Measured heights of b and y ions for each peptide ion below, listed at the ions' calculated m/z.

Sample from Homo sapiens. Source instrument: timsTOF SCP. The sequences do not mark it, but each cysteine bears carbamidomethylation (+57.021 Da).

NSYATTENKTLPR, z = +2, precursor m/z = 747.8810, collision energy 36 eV
202.082 70 b2+
272.172 100 y2+
365.146 85 b3+
385.256 15 y3+
486.303 28 y4+
614.398 38 y5+
728.441 77 y6+
958.532 46 y8+

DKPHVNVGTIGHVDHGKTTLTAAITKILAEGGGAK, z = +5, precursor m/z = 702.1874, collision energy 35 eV
244.129 45 b2+
275.171 98 y3+
332.193 68 y4+
341.182 41 b3+
346.180 84 b6++
389.214 35 y5+
395.714 51 b7++
472.282 75 y10++
478.241 51 b4+
518.257 66 y6+
522.806 76 y11++
531.291 44 b10++
577.309 22 b5+
589.294 100 y7+
614.867 19 y13++
628.331 50 b12++
650.385 80 y14++
691.352 24 b6+
700.909 53 y15++
702.378 53 y8+
735.378 79 b14++
790.421 37 b7+
803.908 40 b15++
815.462 58 y9+
858.499 51 y18++
896.466 44 b17++
943.557 58 y10+
948.490 23 b9+
1044.605 41 y11+

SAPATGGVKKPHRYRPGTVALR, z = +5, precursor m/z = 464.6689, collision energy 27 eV
428.214 60 b5+
458.309 69 y4+
516.801 31 y9++
663.381 31 y11++
713.430 55 y7+
840.002 100 y14++
931.511 30 b18++
1016.564 24 b20++

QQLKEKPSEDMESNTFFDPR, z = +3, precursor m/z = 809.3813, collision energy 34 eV
257.124 12 b2+
272.172 100 y2+
370.208 18 b3+
387.199 13 y3+
492.233 16 y8++
534.267 16 y4+
592.301 22 b10++
622.274 16 y10++
627.346 8 b5+
657.822 12 b11++
681.336 14 y5+
722.343 5 b12++
765.859 12 b13++
782.383 11 y6+
836.351 22 y14++
873.404 18 b15++
896.426 8 y7+
900.399 6 y15++
983.458 6 y8+
1077.986 25 b18++

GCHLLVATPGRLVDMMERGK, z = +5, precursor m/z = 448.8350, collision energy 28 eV
355.118 100 b3+
360.235 56 y3+
489.278 72 y4+
581.286 33 b5+
620.318 22 y5+
680.355 50 b6+
694.860 100 y12++
751.359 27 y6+

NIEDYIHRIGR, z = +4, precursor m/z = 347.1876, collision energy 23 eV
232.140 53 y2+
319.696 100 y5++
345.224 39 y3+
357.177 35 b3+
376.238 31 y6++
457.770 32 y7++

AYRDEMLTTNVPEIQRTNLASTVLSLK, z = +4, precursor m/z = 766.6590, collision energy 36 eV
235.108 46 b2+
260.197 43 y2+
318.143 39 b5++
347.229 52 y3+
440.205 58 b7++
460.313 40 y4+
490.729 46 b8++
506.236 37 b4+
523.316 42 y10++
541.253 9 b9++
598.274 28 b10++
635.278 34 b5+
647.808 72 b11++
660.429 21 y6+
747.461 31 y7+
760.856 56 b13++
766.319 42 b6+
772.462 44 y14++
818.498 9 y8+
836.983 29 y15++
879.403 30 b7+
881.427 34 b15++
885.510 100 y16++
935.044 36 y17++
980.451 21 b8+
1195.541 7 b10+

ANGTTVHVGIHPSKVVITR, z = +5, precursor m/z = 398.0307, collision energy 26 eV
276.167 83 y2+
358.245 72 y6++
389.251 100 y3+
450.287 46 y8++
488.319 14 y4+
587.388 35 y5+
603.870 36 y11++
636.328 9 b13++
653.404 24 y12++
715.482 17 y6+
802.515 40 y7+
899.567 59 y8+

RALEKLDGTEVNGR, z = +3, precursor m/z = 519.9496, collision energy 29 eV
232.140 48 y2+
299.687 69 b5++
341.230 40 b3+
346.183 48 y3+
356.229 53 b6++
413.743 65 b7++
442.253 67 b8++
445.252 59 y4+
470.272 81 b4+
557.299 7 b10++
574.294 100 y5+
598.367 75 b5+
606.833 6 b11++
675.342 33 y6+
711.451 26 b6+
732.363 51 y7+
826.478 15 b7+
847.390 93 y8+
960.474 34 y9+